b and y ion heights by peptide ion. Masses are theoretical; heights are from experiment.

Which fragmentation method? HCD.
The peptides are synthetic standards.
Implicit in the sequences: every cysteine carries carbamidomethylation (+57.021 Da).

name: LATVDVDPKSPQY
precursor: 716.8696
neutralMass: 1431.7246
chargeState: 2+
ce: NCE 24
mz: [182.081,185.128,286.176,310.140,385.245,407.193,494.225,500.271,562.303,574.285,599.340,622.320,624.809,626.333,660.328,714.367,719.372,834.399,933.468,939.515,1026.547,1048.495,1123.599,1147.563,1248.611,1251.658,1319.648]
intensity: [120,250,370,40,100,300,110,210,20,20,100,40,110,180,20,200,999,340,160,20,120,470,10,120,70,40,10]
ion: ["y1","b2","b3","y2","b4","y3","y4","b5","b11++","y10++","b6","y5","y11++","b12++","y12++","b7","y6","y7","y8","b9","b10","y9","b11","y10","y11","b12","y12"]

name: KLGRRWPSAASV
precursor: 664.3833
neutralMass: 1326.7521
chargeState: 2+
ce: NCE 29
mz: [118.086,205.118,399.248,455.309,491.291,526.809,531.277,543.794,562.328,600.336,605.844,611.410,717.357,797.489,873.458]
intensity: [344,671,197,229,311,197,704,328,655,508,999,557,622,295,295]
ion: ["y1","y2","b6++","b4","b8++","b9++","y6","y10++","b10++","y11++","b11++","b5","y7","b6","y8"]

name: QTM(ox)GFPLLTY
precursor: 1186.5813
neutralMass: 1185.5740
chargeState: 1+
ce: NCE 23
mz: [377.149,396.213,434.170,581.239,606.350,678.292,753.418,791.376,810.440,904.460,957.475,1005.507]
intensity: [10,20,10,350,999,20,50,200,70,450,60,270]
ion: ["b3","y3","b4","b5","y5","b6","y6","b7","y7","b8","y8","b9"]

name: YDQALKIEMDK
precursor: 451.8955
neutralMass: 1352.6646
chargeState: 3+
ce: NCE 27
mz: [147.113,262.140,279.098,318.157,382.205,393.180,407.156,438.747,474.265,478.193,522.223,538.294,591.277,595.808,635.307,763.402,876.486,947.523]
intensity: [120,80,150,20,80,100,50,80,200,40,130,260,30,999,190,110,60,80]
ion: ["y1","y2","b2","y5++","y6++","y3","b3","y7++","y8++","b4","y4","y9++","b5","y10++","y5","y6","y7","y8"]

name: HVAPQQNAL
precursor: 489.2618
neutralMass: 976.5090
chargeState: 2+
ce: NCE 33
mz: [132.102,203.116,203.139,237.135,267.145,308.172,317.182,331.174,388.196,405.224,423.714,445.241,533.283,661.342,670.352,775.385,846.422]
intensity: [210,30,200,430,539,989,40,210,230,70,320,10,999,490,30,290,120]
ion: ["y1","b4++","y2","b2","b5++","b3","y3","b6++","b7++","b4","b8++","y4","b5","b6","y6","b7","b8"]

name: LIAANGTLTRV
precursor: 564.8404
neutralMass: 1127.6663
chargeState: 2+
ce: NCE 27
mz: [227.175,274.187,298.213,369.250,375.235,380.719,451.756,483.293,488.319,506.301,508.298,589.367,646.388,760.431,831.468,902.505,1015.589]
intensity: [539,30,250,60,60,30,40,20,80,20,50,70,220,300,290,999,30]
ion: ["b2","y2","b3","b4","y3","y7++","y9++","b5","y4","b10++","y10++","y5","y6","y7","y8","y9","y10"]

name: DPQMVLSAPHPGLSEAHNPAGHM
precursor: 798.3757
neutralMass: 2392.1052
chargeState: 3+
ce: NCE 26
mz: [150.058,213.087,287.117,341.146,344.139,472.186,512.229,571.254,626.271,659.304,684.339,727.833,763.330,771.371,776.360,811.878,834.368,842.408,855.394,911.936,941.449,961.471,1026.991,1091.020,1317.600]
intensity: [26,79,53,368,26,394,158,394,26,237,184,53,53,53,552,289,26,26,657,999,26,789,447,79,105]
ion: ["y1","b2","y2","b3","y3","b4","y5","b5","y6","y13++","b6","y14++","y7","b7","y15++","y16++","y8","b8","y17++","y18++","b18++","y19++","y20++","y21++","y13"]

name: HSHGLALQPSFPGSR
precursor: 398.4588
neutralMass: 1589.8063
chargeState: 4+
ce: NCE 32
mz: [175.119,181.582,208.616,210.093,225.098,262.151,266.635,282.150,302.154,319.172,358.696,374.193,416.225,419.179,422.725,532.263,563.294,603.300,650.326,716.384,747.378,844.442]
intensity: [110,30,300,30,20,30,150,20,539,240,260,20,999,50,230,100,190,400,60,240,50,120]
ion: ["y1","b3++","y4++","b4++","b2","y2","b5++","y5++","b6++","y3","b7++","y7++","y4","b4","b8++","b5","y5","b6","y6","b7","y7","b8"]

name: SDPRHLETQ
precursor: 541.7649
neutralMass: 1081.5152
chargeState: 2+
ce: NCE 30
mz: [147.076,203.066,248.124,377.167,418.206,440.735,456.220,468.730,593.279,627.310,706.363,835.406,880.464,936.453]
intensity: [579,40,360,40,170,999,30,100,50,40,70,120,80,90]
ion: ["y1","b2","y2","y3","b7++","y7++","b4","b8++","b5","y5","b6","b7","y7","b8"]

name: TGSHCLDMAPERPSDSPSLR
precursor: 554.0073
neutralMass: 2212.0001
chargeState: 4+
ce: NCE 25
mz: [236.648,386.158,414.214,437.893,451.678,472.288,487.197,559.320,572.291,620.818,656.336,685.651,704.658,721.856,771.309,779.370,902.349,973.387]
intensity: [20,70,220,30,40,20,40,30,20,999,140,10,20,70,110,40,80,40]
ion: ["y4++","b7++","y11+++","y12+++","b8++","y4","b9++","y5","y10++","y11++","y12++","y18+++","y19+++","y13++","b7","y14++","b8","b9"]